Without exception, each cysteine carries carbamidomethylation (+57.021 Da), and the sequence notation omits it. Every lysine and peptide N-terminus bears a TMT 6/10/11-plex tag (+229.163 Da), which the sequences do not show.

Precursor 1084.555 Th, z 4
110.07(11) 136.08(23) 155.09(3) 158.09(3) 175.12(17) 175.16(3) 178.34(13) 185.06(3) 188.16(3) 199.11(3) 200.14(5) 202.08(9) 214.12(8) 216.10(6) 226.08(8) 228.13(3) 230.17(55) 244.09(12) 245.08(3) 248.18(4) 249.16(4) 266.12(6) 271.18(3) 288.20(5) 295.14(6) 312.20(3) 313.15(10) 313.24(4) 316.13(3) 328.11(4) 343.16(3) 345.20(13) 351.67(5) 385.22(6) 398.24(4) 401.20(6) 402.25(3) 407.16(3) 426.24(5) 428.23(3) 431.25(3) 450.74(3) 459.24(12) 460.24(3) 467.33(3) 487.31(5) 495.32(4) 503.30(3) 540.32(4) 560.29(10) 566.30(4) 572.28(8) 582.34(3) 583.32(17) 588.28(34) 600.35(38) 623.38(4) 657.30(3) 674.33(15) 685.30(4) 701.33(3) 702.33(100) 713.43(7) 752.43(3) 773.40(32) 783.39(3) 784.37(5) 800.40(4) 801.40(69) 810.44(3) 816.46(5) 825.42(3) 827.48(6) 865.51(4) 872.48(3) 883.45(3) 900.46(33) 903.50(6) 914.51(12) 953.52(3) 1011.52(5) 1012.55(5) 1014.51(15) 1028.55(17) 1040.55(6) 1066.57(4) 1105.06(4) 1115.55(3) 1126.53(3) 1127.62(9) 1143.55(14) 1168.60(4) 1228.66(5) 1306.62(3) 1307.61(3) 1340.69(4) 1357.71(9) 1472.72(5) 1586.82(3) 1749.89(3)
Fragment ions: {"Imm-H": 110.07, "Imm-Y": 136.08, "y(1)-NH3": 158.09, "y(1)": 175.12, "internal PT": 199.11, "internal NI-CO": 200.14, "internal NS": 202.08, "internal NV": 214.12, "internal TN": 216.10, "internal NE-H2O": 226.08, "internal NI": 228.13, "whole tag": 230.17, "internal NE": 244.09, "internal DE": 245.08, "internal HQ": 266.12, "y(2)-NH3": 271.18, "y(2)": 288.20, "internal PTN-H2O": 295.14, "internal PTN": 313.15, "internal NSN": 316.13, "internal ENV": 343.16, "b(1)": 345.20, "y(3)-NH3": 385.22, "y(3)": 402.25, "internal NEY": 407.16, "internal NIPT": 426.24, "a(2)": 431.25, "b(2)": 459.24, "internal KH-CO": 467.33, "internal EK": 487.31, "internal KH": 495.32, "y(4)": 503.30, "a(3)": 560.29, "y(5)-H2O": 582.34, "y(5)-NH3": 583.32, "b(3)": 588.28, "y(5)": 600.35, "internal KHQ": 623.38, "a(4)": 674.33, "b(4)-NH3": 685.30, "b(4)": 702.33, "y(6)": 713.43, "internal EKHQ": 752.43, "a(5)": 773.40, "b(5)-H2O": 783.39, "b(5)-NH3": 784.37, "b(5)": 801.40, "y(7)-NH3": 810.44, "b(17)^3": 825.42, "y(7)": 827.48, "a(6)": 872.48, "b(6)": 900.46, "y(8)": 914.51, "y(9)-NH3": 1011.52, "b(7)": 1014.51, "y(9)": 1028.55, "b(15)^2": 1105.06, "a(8)": 1115.55, "b(8)-NH3": 1126.53, "y(10)": 1127.62, "b(8)": 1143.55, "y(11)": 1228.66, "b(9)": 1306.62, "b(9) 13C": 1307.61, "y(12)-NH3": 1340.69, "y(12)": 1357.71}
Call: DNENVVNEYSSELEKHQLYIDETVNSNIPTNLR
Confidence: 0.99
PTMs: only the fixed ones
Intensity explained: 84%
Protein match: Fibrinogen beta chain (FGB, P02675)
Protein positions: 164-196
Measured neutral mass: 4334.191 Da
Order taken from the database: S10-K15, H16-Q17, L18-D21

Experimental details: Taxonomy: Homo sapiens. Lower extremity artery tissue from amputations; proteins digested and TMT6-labelled, pooled, analysed by LC-MS/MS on a TripleTOF 5600 with a 95 min gradient, two repeat injections. Recorded for this sample: material: lower extremity artery. The proteins underwent trypsin digestion. Acquired on TripleTOF 5600 with HCD.